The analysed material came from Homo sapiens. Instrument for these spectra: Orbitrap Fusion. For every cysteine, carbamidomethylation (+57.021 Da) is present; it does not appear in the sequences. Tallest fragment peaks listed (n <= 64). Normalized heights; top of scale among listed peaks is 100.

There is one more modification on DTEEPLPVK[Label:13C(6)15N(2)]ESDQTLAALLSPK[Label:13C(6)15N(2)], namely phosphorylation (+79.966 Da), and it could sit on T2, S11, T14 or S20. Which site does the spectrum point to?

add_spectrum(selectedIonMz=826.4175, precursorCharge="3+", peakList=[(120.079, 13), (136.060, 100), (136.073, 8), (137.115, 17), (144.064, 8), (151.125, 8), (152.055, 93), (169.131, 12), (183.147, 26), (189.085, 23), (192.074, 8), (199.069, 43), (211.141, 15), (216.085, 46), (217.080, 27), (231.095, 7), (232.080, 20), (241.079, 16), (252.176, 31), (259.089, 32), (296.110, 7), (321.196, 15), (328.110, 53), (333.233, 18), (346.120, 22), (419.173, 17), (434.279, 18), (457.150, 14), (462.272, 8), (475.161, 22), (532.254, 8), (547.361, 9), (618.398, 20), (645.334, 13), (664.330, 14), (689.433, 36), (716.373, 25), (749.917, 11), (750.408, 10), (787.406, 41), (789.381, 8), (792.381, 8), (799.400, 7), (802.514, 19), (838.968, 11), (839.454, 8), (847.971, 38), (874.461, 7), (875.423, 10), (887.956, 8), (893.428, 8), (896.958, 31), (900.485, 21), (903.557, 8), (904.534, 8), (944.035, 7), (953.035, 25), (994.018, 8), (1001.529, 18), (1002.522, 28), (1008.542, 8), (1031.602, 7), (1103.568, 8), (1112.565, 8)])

Localization to S20 is in line with y6 at 716.373, y7 at 787.406 and y8 at 900.485; localization to T14 is not. It is S20, and not S11, that fits y6 at 716.373, y7 at 787.406 and y8 at 900.485. With the modification on S20 there is a fit to b2 at 217.080, y7 at 787.406 and y16²⁺ at 896.958; with it on T2 there is not. DTEEPLPVK[Label:13C(6)15N(2)]ESDQTLAALLS[Phospho]PK[Label:13C(6)15N(2)], modified at S20.

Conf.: very high
Fragment annotation:
- b3-H2O, 328.110
- b2-H2O, 199.069
- y7, 787.406
- y16-H3PO4²⁺, 847.971
- y7-H3PO4, 689.433
- int EE, 259.089
- y16²⁺, 896.958
- y2, 252.176
- b2, 217.080
- int PL-CO, 183.147
- y6, 716.373
- y18-H3PO4²⁺, 953.035
- a2, 189.085
- b3, 346.120
- b4, 475.161
- y8, 900.485
- y6-H3PO4, 618.398
- y8-H3PO4, 802.514
- y4-H3PO4, 434.279
- int PVK[Label:13C(6)15N(2)], 333.233
- y9, 1001.529
- y3, 419.173
- y1-H2O, 137.115
- int EE-H2O, 241.079
- int PL, 211.141
- y3-H3PO4, 321.196
- b4-H2O, 457.150
- int PVK[Label:13C(6)15N(2)]ESD, 664.330
- y5, 645.334
- y14-H3PO4²⁺, 749.917
- y14-H3PO4²⁺+i, 750.408
- y5-H3PO4, 547.361
- y9-H3PO4, 903.557
- y17-H3PO4²⁺, 904.534
- int PVK[Label:13C(6)15N(2)]E, 462.272
- y16-H2O²⁺, 887.956
- y4, 532.254
- y10-NH3, 1112.565
- y10-H3PO4, 1031.602
- int TE, 231.095